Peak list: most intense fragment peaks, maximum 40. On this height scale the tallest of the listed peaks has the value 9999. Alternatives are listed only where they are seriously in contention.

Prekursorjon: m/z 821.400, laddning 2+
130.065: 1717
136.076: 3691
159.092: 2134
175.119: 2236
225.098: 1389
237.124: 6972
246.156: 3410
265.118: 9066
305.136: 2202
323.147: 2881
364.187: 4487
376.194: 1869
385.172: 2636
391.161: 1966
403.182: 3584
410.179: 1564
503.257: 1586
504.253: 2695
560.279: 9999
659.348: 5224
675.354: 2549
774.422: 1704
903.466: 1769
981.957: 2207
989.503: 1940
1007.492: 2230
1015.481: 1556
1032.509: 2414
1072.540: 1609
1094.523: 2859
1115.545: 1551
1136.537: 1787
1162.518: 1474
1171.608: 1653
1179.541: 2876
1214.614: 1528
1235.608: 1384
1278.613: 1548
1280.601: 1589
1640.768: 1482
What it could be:
* TYVVM[+15.9949]EEVK[+43.0058]QSNR [good]
Modifications: oxidation on M5 and carbamylation on K9 | Formula: C68H112N20O25S | Calculated monoisotopic mass: 1640.7828 Da | Observed mass: 1640.785 Da
Peak labels: 265.118 b2 | 237.124 a2 | 364.187 b3 | 136.076 Y immonium | 1179.541 y9 | 504.253 y4 | 675.354 y5 | 1032.509 y8 | 175.119 y1 | 376.194 y3 | 903.466 y7 | 774.422 y6 | 1015.481 y8-NH3 | 1115.545 y9-CH4SO | 1278.613 y10 | 1214.614 y10-CH4SO | 1162.518 y9-NH3

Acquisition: Digestion protease: trypsin. For these measurements the instrument was Q Exactive HF and fragmentation was done by HCD.